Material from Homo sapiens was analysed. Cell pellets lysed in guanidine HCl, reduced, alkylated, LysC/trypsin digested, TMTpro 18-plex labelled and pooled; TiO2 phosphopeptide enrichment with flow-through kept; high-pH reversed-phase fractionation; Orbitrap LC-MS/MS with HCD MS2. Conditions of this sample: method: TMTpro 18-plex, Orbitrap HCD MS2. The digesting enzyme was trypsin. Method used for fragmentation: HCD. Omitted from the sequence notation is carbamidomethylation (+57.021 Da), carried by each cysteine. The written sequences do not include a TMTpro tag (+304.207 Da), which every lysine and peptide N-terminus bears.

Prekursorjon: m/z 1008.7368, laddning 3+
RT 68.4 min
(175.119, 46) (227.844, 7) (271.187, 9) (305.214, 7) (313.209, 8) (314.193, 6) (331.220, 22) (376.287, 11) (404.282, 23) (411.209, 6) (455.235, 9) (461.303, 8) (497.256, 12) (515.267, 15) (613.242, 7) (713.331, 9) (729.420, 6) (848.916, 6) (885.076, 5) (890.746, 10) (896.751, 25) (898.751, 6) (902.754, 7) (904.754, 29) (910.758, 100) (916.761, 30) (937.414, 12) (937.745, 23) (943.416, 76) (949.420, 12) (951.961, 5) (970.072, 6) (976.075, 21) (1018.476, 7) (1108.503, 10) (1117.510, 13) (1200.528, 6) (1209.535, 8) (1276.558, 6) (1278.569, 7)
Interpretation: VGPGNHGTEGSGGERHS[Phospho]DT[Phospho]DS[Phospho]DRR
Estimated probability: 35%
Competing matches: VGPGNHGTEGS[Phospho]GGERHS[Phospho]DTDS[Phospho]DRR [15%]; VGPGNHGT[Phospho]EGSGGERHS[Phospho]DTDS[Phospho]DRR [10%]; VGPGNHGTEGS[Phospho]GGERHSDT[Phospho]DS[Phospho]DRR [10%]
The doubt is over which residue is modified.
Measured neutral mass: 3023.189 Da
Ions assigned (best match): 175.119 y1; 305.214 whole tag; 313.209 y2-H2O; 314.193 y2-NH3; 331.220 y2; 376.287 a1; 404.282 b1; 461.303 b2; 515.267 y4-H3PO4; 613.242 y4; 729.420 b5; 848.916 b15++; 951.961 b17-H3PO4++; 976.075 precursor-H3PO4+++